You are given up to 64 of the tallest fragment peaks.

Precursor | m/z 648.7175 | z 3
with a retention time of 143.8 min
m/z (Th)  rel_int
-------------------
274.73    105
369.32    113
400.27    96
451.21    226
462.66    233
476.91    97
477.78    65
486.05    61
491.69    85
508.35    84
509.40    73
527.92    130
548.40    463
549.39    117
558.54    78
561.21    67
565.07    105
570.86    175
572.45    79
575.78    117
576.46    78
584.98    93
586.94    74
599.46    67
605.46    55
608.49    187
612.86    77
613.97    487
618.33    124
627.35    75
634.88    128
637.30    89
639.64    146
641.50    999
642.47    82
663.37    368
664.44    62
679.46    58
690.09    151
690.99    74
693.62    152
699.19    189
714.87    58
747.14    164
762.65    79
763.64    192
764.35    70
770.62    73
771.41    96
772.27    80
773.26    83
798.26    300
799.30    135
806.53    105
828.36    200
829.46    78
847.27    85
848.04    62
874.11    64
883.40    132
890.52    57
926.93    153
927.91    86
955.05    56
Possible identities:
1. (+304.21)-LQFIFTNIDPK(+304.21) - 0.99
Formula: C80[13C]14H148N16[15N]4O23
Theoretical neutral mass: 1943.1377 Da
Precursor error: -3.6 ppm
Cleavages seen: 6 of 10
Species: Homo sapiens
Observed mass: 1943.131 Da
Order not shown by the fragments: L1-I4, F5-T6
Annotated peaks:
- y2^2, 274.73
- y1, 451.21
- b6^2, 527.92
- y2, 548.40
- y2 M+1, 549.39
- b7^2, 584.98
- b8^2, 641.50
- y3, 663.37
- y3 M+1, 664.44
- b9-H2O^2, 690.09
- b9^2, 699.19
- b4, 806.53
- y5, 890.52

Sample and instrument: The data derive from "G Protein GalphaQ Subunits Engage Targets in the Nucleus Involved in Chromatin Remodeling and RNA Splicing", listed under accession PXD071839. This sample is of Homo sapiens origin. Sample details: strain: HEK293A; material: cells; extract: streptavidin pulldown of biotinylated proteins; multiplexed conditions: Galphaq(Q209L)-TurboID, Galphaq(wild type)-TurboID, TurboID-CaaX control. Digestion enzyme: trypsin. Precursors were fragmented using CID; instrument: Orbitrap Fusion. Fragment tolerance: 0.5 m/z.